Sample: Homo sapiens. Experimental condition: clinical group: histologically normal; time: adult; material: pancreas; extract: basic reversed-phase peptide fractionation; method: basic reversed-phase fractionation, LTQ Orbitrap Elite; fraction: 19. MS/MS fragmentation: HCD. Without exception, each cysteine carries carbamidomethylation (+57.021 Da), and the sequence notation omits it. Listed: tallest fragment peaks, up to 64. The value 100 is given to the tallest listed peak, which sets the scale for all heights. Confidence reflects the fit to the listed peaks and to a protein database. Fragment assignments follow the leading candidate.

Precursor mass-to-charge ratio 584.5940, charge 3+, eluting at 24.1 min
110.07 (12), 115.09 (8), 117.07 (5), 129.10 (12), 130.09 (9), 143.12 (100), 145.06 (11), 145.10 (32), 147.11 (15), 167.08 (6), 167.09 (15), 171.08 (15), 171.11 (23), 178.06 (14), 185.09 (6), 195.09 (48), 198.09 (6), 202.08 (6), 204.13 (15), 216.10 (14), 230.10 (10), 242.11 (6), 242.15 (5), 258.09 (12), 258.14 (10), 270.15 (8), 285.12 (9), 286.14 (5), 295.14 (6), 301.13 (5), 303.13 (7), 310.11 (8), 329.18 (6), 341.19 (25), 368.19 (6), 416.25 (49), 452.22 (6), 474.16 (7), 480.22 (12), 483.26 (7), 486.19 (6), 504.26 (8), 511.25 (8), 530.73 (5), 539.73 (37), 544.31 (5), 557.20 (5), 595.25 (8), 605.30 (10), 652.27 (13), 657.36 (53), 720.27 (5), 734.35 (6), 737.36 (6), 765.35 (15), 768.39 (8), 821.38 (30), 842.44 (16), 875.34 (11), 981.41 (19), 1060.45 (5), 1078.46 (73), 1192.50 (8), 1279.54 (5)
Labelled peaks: 147.11 y1 | 204.13 y2 | 341.19 y3 | 504.26 y4 | 605.30 y5 | 734.35 y6 | 821.38 y7 | 981.41 y8 | 1078.46 y9 | 539.73 y9++ | 1192.50 y10 | 1279.54 y11 | 171.11 b2 | 258.14 b3 | 129.10 y1-H2O | 130.09 y1-NH3 | 1060.45 y9-H2O | 530.73 y9-H2O++ | 368.19 b5-H2O | 143.12 a2 | 117.07 int SG-CO | 145.06 int SG | 167.09 int HG-CO | 195.09 int HG | 198.09 int SGA-H2O | 202.08 int SN | 216.10 int SGA | 230.10 int PC-CO | 258.09 int PC | 301.13 int YH | 303.13 int SGAS | 329.18 int LSGA | 474.16 int PCSE | 110.07 H immonium
Assignment: GLSGASSNPCSETYHGK, probability 0.99
Calculated mass: 1750.7581 Da
Mass error: +1.2 ppm
Species: Homo sapiens
Measured neutral mass: 1750.760 Da